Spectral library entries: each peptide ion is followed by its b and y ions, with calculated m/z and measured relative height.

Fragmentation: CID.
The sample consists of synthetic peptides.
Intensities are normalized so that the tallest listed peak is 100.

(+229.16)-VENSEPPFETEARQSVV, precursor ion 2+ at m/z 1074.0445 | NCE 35
329.239:3% "b1";458.281:8% "b2";572.324:7% "b3";588.346:2% "y5";
631.822:5% "y11++";659.356:25% "b4";680.349:3% "y12++";788.399:71% "b5";
845.408:1% "y15++";858.426:5% "b13++";885.452:6% "b6";889.474:12% "y8";
922.455:5% "b14++";965.971:11% "b15++";982.504:1% "b7";1015.505:27% "b16++";
1018.516:4% "y9";1129.573:3% "b8";1165.585:2% "y10";1258.615:9% "b9";
1262.638:7% "y11";1359.690:100% "y12";1488.733:17% "y13";1559.743:3% "b12";
1575.765:5% "y14";1689.808:9% "y15";1818.850:8% "y16"

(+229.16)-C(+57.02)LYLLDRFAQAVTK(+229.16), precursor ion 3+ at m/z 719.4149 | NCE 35
376.276:16% "y1";390.201:15% "b1";477.323:32% "y2";503.285:13% "b2";
575.351:100% "y8++";576.392:42% "y3";582.326:16% "b7++";632.864:11% "y9++";
647.429:32% "y4";655.860:7% "b8++";666.348:18% "b3";689.406:17% "y10++";
691.379:11% "b9++";745.948:14% "y11++";755.408:19% "b10++";775.488:10% "y5";
779.432:22% "b4";790.926:21% "b11++";827.480:27% "y12++";840.461:22% "b12++";
846.525:11% "y6";884.022:37% "y13++";890.984:14% "b13++";892.516:18% "b5";
993.593:25% "y7";1007.543:42% "b6";1149.694:3% "y8";1381.750:1% "b9";
1679.914:2% "b12"

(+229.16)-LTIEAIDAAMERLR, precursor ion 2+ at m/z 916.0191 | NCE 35
288.203:2% "y2";343.254:7% "b1";444.304:12% "y3";557.386:8% "b3";
573.347:1% "y4";637.830:1% "y11++";686.429:21% "b4";694.372:2% "y12++";
704.387:2% "y5";744.896:4% "y13++";757.466:18% "b5";772.421:14% "b12++";
775.424:4% "y6";828.963:21% "b13++";846.461:96% "y7";870.550:17% "b6";
961.488:5% "y8";985.577:100% "b7";1056.614:6% "b8";1074.572:2% "y9";
1127.651:8% "b9";1145.609:13% "y10";1258.691:4% "b10";1274.652:6% "y11";
1387.736:7% "y12";1488.784:3% "y13";1543.835:2% "b12";1656.919:9% "b13"

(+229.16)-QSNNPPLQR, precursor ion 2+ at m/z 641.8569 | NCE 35
358.229:9% "b1";445.261:6% "b2";513.314:9% "y4";559.304:12% "b3";
610.367:100% "y5";673.347:48% "b4";724.410:6% "y6";770.399:9% "b5";
838.453:6% "y7";925.485:18% "y8";980.536:9% "b7";1108.595:12% "b8"

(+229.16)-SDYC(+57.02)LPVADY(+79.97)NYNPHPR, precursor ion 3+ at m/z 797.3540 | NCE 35
272.172:18% "y2";317.202:2% "b1";392.198:2% "y6++";409.231:5% "y3";
432.229:9% "b2";449.220:4% "y7++";506.283:56% "y4";570.735:14% "y8++";
595.292:8% "b3";620.326:37% "y5";628.248:13% "y9++";663.767:46% "y10++";
713.301:5% "y11++";755.323:45% "b4";761.827:87% "y12++";783.390:18% "y6";
818.369:4% "y13++";868.407:100% "b5";897.433:13% "y7";898.385:8% "y14++";
965.460:4% "b6";979.916:4% "y15++";1037.430:7% "y16++";1059.945:51% "b15++";
1064.528:51% "b7";1108.472:7% "b16++";1135.566:21% "b8";1140.462:10% "y8";
1250.592:10% "b9";1255.489:18% "y9";1326.526:17% "y10";1425.595:2% "y11";
1493.622:2% "b10";1522.647:7% "y12";1607.665:1% "b11"

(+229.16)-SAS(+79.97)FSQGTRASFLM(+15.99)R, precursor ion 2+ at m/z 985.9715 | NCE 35
317.202:2% "b1";388.239:2% "b2";435.238:2% "y3";499.266:1% "y8++";
582.307:4% "y4";591.806:2% "y10++";669.339:3% "y5";708.856:9% "y12++";
740.376:14% "y6";789.338:4% "b5";792.355:4% "y13++";825.398:2% "b13++";
827.874:6% "y14++";896.477:100% "y7";898.916:8% "b14++";917.397:8% "b6";
974.418:2% "b7";997.525:2% "y8";1054.546:6% "y9";1182.605:4% "y10";
1231.567:6% "b9";1269.637:9% "y11";1302.604:2% "b10";1416.705:12% "y12";
1583.704:2% "y13";1649.789:2% "b13";1654.741:2% "y14";1796.824:5% "b14"

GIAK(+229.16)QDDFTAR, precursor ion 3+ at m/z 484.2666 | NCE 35
171.113:16% "b2";175.119:25% "y1";242.150:13% "b3";246.156:4% "y2";
300.208:22% "b4++";347.204:12% "y3";362.667:3% "y6++";364.237:20% "b5++";
421.750:57% "b6++";426.696:13% "y7++";479.264:8% "b7++";494.272:19% "y4";
552.798:6% "b8++";599.408:15% "b4";603.322:4% "b9++";605.325:29% "y8++";
609.299:37% "y5";638.840:4% "b10++";640.843:100% "y9++";724.326:40% "y6";
727.466:1% "b5";852.385:25% "y7"

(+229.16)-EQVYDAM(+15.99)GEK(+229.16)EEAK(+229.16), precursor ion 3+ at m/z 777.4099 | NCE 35
359.213:13% "b1";376.276:21% "y1";447.313:1% "y2";487.271:14% "b2";
531.832:32% "y5++";576.355:2% "y3";586.340:19% "b3";596.353:3% "y6++";
624.864:21% "y7++";698.381:5% "y8++";705.398:11% "y4";733.900:93% "y9++";
749.403:16% "b4";791.413:4% "y10++";813.416:1% "b10++";864.430:100% "b5";
872.945:13% "y11++";922.479:10% "y12++";935.467:11% "b6";942.458:1% "b12++";
977.977:20% "b13++";986.509:17% "y13++";1062.656:6% "y5";1082.503:4% "b7";
1139.524:2% "b8";1191.698:1% "y6";1248.720:5% "y7";1268.567:5% "b9";
1395.755:4% "y8";1466.792:1% "y9"

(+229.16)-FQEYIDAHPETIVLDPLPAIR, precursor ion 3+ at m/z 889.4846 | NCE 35
377.239:1% "b1";456.293:6% "y4";505.297:2% "b2";604.374:1% "y11++";
617.309:1% "b8++";634.340:4% "b3";666.430:100% "y6";668.895:2% "y12++";
781.457:14% "y7";797.403:6% "b4";821.470:15% "y15++";837.422:5% "b12++";
878.983:2% "y16++";894.541:6% "y8";910.487:4% "b5";993.609:14% "y9";
1001.012:52% "b15++";1025.514:37% "b6";1096.551:21% "b7";1106.080:2% "b17++";
1106.693:7% "y10";1154.607:1% "b18++";1190.125:2% "b19++";1207.741:5% "y11";
1233.610:19% "b8";1246.667:3% "b20++";1336.783:2% "y12";1433.836:24% "y13"

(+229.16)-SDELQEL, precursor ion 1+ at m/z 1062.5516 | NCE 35
317.202:2% "b1";432.229:32% "b2";561.272:38% "b3";674.356:37% "b4";
802.414:68% "b5";931.457:100% "b6"

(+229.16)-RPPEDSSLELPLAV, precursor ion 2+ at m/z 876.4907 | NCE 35
386.271:8% "b1";399.260:17% "y4";499.759:3% "b7++";512.344:8% "y5";
556.301:6% "b8++";620.822:56% "b9++";677.364:78% "b10++";709.419:5% "b4";
725.891:31% "b11++";782.433:87% "b12++";817.951:100% "b13++";824.446:35% "b5";
841.503:1% "y8";911.478:1% "b6";928.535:2% "y9";998.510:2% "b7";
1111.594:6% "b8";1240.637:25% "b9";1353.721:56% "b10";1366.710:8% "y13";
1563.858:1% "b12"

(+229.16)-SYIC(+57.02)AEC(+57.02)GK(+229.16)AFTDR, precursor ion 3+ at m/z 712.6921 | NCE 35
290.146:1% "y2";317.202:5% "b1";391.194:2% "y3";480.266:11% "b2";
483.782:1% "y6++";512.293:6% "y7++";538.262:5% "y4";592.308:37% "y8++";
593.350:17% "b3";609.299:6% "y5";656.829:4% "y9++";692.348:100% "y10++";
753.380:9% "b4";764.389:25% "b9++";772.363:13% "y11++";799.907:14% "b10++";
824.417:8% "b5";828.905:15% "y12++";873.441:17% "b11++";910.437:18% "y13++";
923.965:9% "b12++";953.460:35% "b6";966.557:2% "y6";981.479:98% "b13++";
1023.578:2% "y7";1113.491:3% "b7";1183.609:2% "y8";1312.652:1% "y9"

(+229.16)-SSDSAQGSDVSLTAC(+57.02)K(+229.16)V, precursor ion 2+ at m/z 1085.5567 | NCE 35
317.202:3% "b1";404.234:5% "b2";475.344:13% "y2";519.261:84% "b3";
606.293:18% "b4";635.375:28% "y3";677.330:17% "b5";706.412:34% "y4";
805.389:38% "b6";807.460:47% "y5";862.410:15% "b7";920.544:21% "y6";
949.442:16% "b8";1007.576:72% "y7";1027.017:73% "b16++";1064.469:100% "b9";
1106.644:97% "y8";1163.538:34% "b10";1221.671:16% "y9";1250.570:18% "b11";
1308.703:15% "y10";1363.654:16% "b12";1365.724:49% "y11";1464.702:13% "b13";
1493.783:12% "y12";1535.739:8% "b14";1564.820:9% "y13";1651.852:62% "y14";
1695.769:8% "b15";1766.879:3% "y15";1853.911:5% "y16"

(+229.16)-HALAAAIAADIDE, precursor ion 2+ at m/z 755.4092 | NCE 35
263.087:2% "y2";367.229:1% "b1";376.171:2% "y3";382.734:15% "b6++";
438.266:3% "b2";439.276:16% "b7++";474.795:21% "b8++";491.198:2% "y4";
510.314:9% "b9++";551.350:4% "b3";562.235:4% "y5";567.827:100% "b10++";
622.387:7% "b4";624.369:7% "b11++";633.273:10% "y6";681.883:25% "b12++";
693.424:10% "b5";746.357:6% "y7";764.462:15% "b6";817.394:3% "y8";
877.546:26% "b7";888.431:2% "y9";948.583:13% "b8";959.468:2% "y10";
1019.620:9% "b9";1134.647:7% "b10";1247.731:1% "b11"